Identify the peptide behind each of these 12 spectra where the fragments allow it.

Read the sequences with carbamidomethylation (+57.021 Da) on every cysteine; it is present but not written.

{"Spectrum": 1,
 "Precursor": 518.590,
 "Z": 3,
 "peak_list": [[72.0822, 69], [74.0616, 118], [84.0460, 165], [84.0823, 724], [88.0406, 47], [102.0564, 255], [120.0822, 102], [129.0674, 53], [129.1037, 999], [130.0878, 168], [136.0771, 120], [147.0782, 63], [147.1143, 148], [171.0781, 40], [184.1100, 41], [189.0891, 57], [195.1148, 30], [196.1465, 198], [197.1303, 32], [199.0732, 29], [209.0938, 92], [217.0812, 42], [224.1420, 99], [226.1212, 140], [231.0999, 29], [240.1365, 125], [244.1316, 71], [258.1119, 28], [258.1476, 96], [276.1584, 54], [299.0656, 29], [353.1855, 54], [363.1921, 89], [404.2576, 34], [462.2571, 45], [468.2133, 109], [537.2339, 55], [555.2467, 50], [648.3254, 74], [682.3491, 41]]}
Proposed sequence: no peptide assigned

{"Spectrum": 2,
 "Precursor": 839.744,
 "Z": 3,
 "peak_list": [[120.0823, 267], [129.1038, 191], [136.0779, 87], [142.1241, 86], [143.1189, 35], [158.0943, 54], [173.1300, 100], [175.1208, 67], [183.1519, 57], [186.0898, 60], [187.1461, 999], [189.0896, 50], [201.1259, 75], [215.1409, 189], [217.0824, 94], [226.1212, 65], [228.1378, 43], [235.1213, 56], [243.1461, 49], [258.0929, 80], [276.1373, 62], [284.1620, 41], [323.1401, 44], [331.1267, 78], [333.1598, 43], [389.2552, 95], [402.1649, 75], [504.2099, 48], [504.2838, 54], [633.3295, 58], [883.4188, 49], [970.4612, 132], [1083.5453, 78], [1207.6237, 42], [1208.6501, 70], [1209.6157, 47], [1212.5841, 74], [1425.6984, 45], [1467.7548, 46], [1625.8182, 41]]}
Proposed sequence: unidentified

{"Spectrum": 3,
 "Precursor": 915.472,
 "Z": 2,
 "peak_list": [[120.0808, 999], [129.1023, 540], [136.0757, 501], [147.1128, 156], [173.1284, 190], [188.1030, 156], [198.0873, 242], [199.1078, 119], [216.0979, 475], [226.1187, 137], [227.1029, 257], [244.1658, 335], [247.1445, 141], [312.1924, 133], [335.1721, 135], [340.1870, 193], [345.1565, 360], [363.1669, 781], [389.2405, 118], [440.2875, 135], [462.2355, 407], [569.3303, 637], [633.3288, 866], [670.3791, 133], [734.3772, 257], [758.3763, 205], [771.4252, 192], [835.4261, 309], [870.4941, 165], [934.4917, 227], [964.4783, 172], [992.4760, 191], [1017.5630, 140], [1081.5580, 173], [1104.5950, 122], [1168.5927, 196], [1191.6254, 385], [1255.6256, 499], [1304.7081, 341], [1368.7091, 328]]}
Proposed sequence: NTFVISSFVTTPM(ox)LEK
Assignment confidence: secure, 99%
Modifications: oxidation on M13; Chemical formula: C83H132N18O26S; Intensity explained: 80%
Peak assignments: 147.1128 = y1, 389.2405 = y3, 633.3288 = y5, 734.3772 = y6, 835.4261 = y7, 934.4917 = y8, 1081.5580 = y9, 1168.5927 = y10, 1255.6256 = y11, 1368.7091 = y12, 216.0979 = b2, 363.1669 = b3, 462.2355 = b4, 129.1023 = y1-H2O, 569.3303 = y5-CH4SO, 670.3791 = y6-CH4SO, 771.4252 = y7-CH4SO, 870.4941 = y8-CH4SO, 1017.5630 = y9-CH4SO, 1104.5950 = y10-CH4SO, 1191.6254 = y11-CH4SO, 1304.7081 = y12-CH4SO, 198.0873 = b2-H2O, 345.1565 = b3-H2O, 188.1030 = a2, 335.1721 = a3, 199.1078 = internal TP, 247.1445 = internal FV, 120.0808 = Imm-F

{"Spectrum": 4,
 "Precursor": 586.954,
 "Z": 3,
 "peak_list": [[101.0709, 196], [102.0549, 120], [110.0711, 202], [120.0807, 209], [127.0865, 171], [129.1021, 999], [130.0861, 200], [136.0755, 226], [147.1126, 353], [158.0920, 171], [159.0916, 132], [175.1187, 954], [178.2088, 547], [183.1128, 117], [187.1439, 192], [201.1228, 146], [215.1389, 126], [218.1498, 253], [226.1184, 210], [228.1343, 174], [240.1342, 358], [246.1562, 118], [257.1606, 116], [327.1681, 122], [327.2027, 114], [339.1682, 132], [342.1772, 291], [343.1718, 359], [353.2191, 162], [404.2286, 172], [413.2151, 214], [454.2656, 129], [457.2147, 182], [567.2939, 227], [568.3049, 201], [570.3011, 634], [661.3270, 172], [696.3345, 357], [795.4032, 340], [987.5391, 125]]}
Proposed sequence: none found

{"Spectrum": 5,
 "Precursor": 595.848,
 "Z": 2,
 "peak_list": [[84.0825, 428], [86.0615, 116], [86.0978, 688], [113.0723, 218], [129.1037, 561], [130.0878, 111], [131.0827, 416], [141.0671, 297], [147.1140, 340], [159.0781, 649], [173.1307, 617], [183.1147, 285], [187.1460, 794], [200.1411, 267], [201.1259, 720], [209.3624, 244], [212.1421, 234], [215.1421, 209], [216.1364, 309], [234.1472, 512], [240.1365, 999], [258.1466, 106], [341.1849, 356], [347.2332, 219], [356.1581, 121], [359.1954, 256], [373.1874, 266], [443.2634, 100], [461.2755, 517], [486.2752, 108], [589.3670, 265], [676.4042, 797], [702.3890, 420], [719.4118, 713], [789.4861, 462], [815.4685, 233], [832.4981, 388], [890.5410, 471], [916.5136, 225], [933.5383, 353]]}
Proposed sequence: (ac)-GTVTLSKNISK selected as M+1
Assignment confidence: secure, 99%
Modifications: acetylation on the N-terminus; Chemical formula: C51H92N14O18; Intensity explained: 38%
Peak assignments: 147.1140 = y1, 234.1472 = y2, 347.2332 = y3, 461.2755 = y4, 589.3670 = y5, 676.4042 = y6, 789.4861 = y7, 890.5410 = y8, 129.1037 = y1-H2O, 130.0878 = y1-NH3, 216.1364 = y2-H2O, 443.2634 = y4-H2O, 84.0825 = Imm-K-NH3, 86.0978 = Imm-L/I

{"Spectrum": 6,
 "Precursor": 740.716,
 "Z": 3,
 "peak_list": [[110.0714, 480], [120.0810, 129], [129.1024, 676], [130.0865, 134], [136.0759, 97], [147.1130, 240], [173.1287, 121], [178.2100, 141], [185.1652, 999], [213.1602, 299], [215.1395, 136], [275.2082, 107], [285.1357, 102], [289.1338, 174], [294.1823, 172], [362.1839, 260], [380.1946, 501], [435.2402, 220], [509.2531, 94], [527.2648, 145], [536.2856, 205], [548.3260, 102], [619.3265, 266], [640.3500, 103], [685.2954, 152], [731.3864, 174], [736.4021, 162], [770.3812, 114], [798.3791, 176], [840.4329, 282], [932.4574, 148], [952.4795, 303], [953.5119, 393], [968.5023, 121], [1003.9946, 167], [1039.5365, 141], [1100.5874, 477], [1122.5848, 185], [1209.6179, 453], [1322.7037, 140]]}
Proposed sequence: not identified

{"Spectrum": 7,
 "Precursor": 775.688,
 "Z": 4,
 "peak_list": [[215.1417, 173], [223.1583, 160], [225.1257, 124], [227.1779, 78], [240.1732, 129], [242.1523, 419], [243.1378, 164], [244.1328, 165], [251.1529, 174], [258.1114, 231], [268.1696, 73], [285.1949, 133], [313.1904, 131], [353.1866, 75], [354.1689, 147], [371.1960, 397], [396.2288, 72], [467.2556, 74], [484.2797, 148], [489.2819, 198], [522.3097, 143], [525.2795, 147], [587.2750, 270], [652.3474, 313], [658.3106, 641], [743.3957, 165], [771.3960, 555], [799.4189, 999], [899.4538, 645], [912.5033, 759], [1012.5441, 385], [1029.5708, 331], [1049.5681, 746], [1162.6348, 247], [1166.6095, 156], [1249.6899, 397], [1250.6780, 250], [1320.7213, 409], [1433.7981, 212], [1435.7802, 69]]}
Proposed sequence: none found

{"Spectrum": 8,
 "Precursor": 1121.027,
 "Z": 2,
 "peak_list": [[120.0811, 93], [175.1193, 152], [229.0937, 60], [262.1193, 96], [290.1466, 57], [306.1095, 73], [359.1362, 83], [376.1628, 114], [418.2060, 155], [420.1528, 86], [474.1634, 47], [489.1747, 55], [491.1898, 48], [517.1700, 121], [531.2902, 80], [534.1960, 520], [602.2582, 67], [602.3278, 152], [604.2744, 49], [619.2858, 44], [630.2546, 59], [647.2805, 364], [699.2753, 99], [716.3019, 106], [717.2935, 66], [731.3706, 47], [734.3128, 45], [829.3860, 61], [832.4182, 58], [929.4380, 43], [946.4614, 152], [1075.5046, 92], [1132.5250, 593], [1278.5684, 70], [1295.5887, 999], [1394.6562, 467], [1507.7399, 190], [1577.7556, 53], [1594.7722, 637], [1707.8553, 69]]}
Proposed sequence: (ac)-DFN(deam)NISLVYGENTEAIQDR
Assignment confidence: probable, 85%
Competing matches: (ac)-DFNN(deam)ISLVYGENTEAIQDR (outside chance, 5%)
Too few site-determining ions to place the modification firmly.
Modifications: acetylation on the N-terminus and deamidation on N3; Chemical formula: C96H145N25O37; Intensity explained: 66%
Peak assignments for the first candidate: 175.1193 = y1, 290.1466 = y2, 418.2060 = y3, 531.2902 = y4, 602.3278 = y5, 731.3706 = y6, 832.4182 = y7, 1075.5046 = y9, 1132.5250 = y10, 1394.6562 = y12, 1507.7399 = y13, 1594.7722 = y14, 1707.8553 = y15, 946.4614 = b8, 1295.5887 = b11, 1577.7556 = y14-NH3, 829.3860 = b7-H2O, 929.4380 = b8-NH3, 1278.5684 = b11-NH3, 120.0811 = Imm-F

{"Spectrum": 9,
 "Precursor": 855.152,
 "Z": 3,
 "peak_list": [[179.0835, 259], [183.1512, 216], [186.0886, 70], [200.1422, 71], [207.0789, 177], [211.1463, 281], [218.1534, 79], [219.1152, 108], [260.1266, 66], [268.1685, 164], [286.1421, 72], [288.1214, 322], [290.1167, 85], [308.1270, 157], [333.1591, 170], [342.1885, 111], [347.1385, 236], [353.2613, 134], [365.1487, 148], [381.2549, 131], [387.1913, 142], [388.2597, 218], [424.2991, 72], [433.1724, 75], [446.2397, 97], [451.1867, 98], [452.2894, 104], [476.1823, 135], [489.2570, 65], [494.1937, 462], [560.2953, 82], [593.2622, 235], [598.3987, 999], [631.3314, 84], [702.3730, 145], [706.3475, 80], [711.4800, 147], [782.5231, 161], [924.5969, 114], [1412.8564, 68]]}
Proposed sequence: not identified

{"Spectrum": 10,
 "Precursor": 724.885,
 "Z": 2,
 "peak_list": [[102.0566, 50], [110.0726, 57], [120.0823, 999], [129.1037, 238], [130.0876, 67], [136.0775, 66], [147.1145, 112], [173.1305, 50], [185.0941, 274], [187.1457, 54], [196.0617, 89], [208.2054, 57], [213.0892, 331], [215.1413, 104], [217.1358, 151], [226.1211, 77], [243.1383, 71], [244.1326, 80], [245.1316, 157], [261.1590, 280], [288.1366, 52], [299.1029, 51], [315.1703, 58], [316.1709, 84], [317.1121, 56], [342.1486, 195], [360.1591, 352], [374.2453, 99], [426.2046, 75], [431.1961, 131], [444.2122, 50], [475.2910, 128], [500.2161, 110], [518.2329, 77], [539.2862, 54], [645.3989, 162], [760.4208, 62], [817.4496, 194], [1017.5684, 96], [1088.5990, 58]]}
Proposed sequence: DPFASIGN(deam)GITINK selected as M+1
Assignment confidence: secure, 99%
Modifications: deamidation on N8; Chemical formula: C64H102N16O22; Intensity explained: 83%
Peak assignments: 147.1145 = y1, 261.1590 = y2, 374.2453 = y3, 475.2910 = y4, 645.3989 = y6, 760.4208 = y7, 817.4496 = y8, 1017.5684 = y10, 1088.5990 = y11, 213.0892 = b2, 360.1591 = b3, 431.1961 = b4, 518.2329 = b5, 129.1037 = y1-H2O, 130.0876 = y1-NH3, 244.1326 = y2-NH3, 342.1486 = b3-H2O, 500.2161 = b5-H2O, 185.0941 = a2, 187.1457 = internal IT-CO, 215.1413 = internal IT, 217.1358 = internal PF-CO, 245.1316 = internal PF, 316.1709 = internal PFA, 120.0823 = Imm-F

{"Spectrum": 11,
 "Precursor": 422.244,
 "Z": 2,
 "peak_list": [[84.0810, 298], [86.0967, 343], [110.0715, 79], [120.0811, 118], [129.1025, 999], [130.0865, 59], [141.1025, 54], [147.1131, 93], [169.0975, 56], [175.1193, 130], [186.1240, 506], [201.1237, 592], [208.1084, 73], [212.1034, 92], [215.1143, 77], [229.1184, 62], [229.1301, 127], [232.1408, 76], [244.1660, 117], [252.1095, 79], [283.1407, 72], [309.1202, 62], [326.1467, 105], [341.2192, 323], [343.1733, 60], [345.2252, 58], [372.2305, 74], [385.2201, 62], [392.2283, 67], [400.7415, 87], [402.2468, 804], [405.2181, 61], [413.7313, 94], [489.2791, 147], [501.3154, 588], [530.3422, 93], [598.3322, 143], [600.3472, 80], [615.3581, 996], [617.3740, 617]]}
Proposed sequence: (ac)-GKNVGLGR selected as M+1
Assignment confidence: probable, 90%
Modifications: acetylation on the N-terminus; Chemical formula: C35H63N13O11; Intensity explained: 42%
Peak assignments: 175.1193 = y1, 232.1408 = y2, 345.2252 = y3, 402.2468 = y4, 501.3154 = y5, 615.3581 = y6, 372.2305 = y7(2+), 215.1143 = y2-NH3, 385.2201 = y4-NH3, 598.3322 = y6-NH3, 84.0810 = Imm-K-NH3, 86.0967 = Imm-L/I

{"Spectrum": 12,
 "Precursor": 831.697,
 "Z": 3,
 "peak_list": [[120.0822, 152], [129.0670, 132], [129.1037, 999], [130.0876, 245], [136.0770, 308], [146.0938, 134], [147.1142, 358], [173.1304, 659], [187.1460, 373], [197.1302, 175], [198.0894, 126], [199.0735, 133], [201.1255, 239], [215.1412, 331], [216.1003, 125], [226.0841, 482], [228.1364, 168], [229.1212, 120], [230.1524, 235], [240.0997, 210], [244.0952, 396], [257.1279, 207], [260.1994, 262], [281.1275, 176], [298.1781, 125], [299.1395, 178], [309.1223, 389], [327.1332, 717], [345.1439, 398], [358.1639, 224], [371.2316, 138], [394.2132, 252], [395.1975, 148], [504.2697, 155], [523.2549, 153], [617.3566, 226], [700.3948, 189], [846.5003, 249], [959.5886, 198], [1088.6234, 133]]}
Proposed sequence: not identified

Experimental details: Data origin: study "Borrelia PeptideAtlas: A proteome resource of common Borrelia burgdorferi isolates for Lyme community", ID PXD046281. The origin of the sample is Borreliella burgdorferi. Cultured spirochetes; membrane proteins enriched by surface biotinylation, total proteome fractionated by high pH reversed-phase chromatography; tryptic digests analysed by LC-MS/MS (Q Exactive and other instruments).